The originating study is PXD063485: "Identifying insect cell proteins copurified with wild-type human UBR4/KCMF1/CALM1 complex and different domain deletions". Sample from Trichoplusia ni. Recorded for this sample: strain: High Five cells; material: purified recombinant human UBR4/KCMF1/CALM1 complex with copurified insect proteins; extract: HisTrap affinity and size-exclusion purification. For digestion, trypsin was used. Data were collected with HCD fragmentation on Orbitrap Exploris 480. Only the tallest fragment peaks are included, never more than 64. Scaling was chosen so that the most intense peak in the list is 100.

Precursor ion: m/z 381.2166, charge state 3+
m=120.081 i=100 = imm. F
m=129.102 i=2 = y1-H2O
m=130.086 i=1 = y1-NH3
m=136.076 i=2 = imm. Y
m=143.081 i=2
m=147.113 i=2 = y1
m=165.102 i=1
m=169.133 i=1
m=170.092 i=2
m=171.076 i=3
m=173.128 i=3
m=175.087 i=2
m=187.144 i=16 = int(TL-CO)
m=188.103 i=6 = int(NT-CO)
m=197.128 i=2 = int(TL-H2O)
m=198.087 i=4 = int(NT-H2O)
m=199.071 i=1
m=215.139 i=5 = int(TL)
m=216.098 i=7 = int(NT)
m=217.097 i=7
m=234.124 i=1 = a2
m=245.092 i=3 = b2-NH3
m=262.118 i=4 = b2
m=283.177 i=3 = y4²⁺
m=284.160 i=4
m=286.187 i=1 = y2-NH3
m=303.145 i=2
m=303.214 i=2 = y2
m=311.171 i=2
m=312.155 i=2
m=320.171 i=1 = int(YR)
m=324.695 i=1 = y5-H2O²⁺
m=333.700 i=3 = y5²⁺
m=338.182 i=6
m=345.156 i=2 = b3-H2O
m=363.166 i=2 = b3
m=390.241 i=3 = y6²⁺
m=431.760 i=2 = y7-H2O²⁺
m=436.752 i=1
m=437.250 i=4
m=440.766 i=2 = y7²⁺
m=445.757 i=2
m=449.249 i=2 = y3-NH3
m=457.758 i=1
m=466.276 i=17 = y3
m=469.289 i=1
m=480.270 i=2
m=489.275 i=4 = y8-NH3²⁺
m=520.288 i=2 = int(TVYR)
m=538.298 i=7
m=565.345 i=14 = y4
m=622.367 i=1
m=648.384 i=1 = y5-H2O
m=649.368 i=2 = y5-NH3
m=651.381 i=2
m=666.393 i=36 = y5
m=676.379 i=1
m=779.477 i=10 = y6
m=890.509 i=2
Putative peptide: FNTLTVYRK
Confidence in the match: 99%
Calculated mass: 1140.6291 Da
Error: -1.0 ppm
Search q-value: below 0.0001
Species: Trichoplusia ni
Observed mass: 1140.628 Da
Residues the ladder does not order: F1-N2